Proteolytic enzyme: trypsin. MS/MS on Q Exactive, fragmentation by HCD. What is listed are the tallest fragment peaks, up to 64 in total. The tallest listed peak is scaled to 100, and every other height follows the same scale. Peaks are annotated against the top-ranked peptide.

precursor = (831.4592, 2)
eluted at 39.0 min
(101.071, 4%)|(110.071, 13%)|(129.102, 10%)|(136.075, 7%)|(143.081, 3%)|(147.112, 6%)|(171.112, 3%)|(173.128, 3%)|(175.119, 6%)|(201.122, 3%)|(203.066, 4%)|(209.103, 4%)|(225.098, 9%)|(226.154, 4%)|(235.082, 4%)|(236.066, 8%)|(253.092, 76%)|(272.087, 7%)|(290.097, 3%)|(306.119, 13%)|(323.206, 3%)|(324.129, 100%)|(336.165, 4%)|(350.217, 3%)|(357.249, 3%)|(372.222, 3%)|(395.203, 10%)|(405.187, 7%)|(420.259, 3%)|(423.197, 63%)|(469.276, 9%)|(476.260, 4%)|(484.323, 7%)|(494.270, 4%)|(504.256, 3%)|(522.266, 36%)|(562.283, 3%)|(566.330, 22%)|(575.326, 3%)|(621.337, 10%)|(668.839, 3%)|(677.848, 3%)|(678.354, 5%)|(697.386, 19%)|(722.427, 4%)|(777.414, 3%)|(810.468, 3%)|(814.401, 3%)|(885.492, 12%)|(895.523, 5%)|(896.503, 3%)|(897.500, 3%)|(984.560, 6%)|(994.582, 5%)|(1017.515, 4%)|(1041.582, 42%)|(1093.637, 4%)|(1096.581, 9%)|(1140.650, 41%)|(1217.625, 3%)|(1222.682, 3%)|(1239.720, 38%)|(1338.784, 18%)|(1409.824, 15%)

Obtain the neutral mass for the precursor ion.
1660.904 Da. Working: subtract the proton mass 1.00728 from the m/z, then multiply by 2.

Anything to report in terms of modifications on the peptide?
No, there is none to report.

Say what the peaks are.
372.222 y(3), 469.276 y(4), 566.330 y(5), 722.427 y(6), 885.492 y(7), 984.560 y(8), 1041.582 y(9), 1140.650 y(10), 1239.720 y(11), 1338.784 y(12), 1409.824 y(13), 253.092 b(2), 324.129 b(3), 423.197 b(4), 522.266 b(5), 621.337 b(6), 678.354 b(7), 1096.581 b(10), 1222.682 y(11)-NH3, 235.082 b(2)-H2O, 306.119 b(3)-H2O, 405.187 b(4)-H2O, 504.256 b(5)-H2O, 225.098 a(2), 395.203 a(4), 494.270 a(5), 171.112 int. AV, 209.103 int. HA, 226.154 int. PK, 323.206 int. PPK, 420.259 int. PPPK, 476.260 int. GVYR, 101.071 Q immonium, 110.071 H immonium, 136.075 Y immonium

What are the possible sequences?
DHAVVVGVYRPPPKQ
ID confidence: 0.99
Not ruled out: n/a

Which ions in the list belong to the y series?
y3, y4, y5, y6, y7, y8, y9, y10, y11, y12 and y13.